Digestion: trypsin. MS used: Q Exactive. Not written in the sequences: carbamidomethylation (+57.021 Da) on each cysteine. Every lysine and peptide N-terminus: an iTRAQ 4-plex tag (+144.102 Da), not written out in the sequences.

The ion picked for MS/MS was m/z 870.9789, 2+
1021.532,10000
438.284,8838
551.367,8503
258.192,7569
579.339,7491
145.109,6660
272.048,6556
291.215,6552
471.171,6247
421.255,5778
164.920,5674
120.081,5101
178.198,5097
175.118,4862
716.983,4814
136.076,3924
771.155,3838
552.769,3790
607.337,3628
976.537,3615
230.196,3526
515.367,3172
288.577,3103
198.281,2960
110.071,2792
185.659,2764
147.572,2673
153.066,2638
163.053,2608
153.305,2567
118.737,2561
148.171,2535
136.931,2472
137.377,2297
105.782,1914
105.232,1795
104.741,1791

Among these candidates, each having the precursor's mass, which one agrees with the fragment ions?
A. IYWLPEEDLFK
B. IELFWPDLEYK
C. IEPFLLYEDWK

Answer A: IYWLPEEDLFK.

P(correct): 0.99
Matched peaks: 291.22 [y1]; 438.28 [y2]; 551.37 [y3]; 1021.53 [y7]; 258.19 [b1]; 421.26 [b2]; 607.34 [b3]; 230.20 [a1]; 579.34 [a3]; 471.17 [int PEED]; 120.08 [immonium F]; 136.08 [immonium Y]; 145.11 [cleaved tag]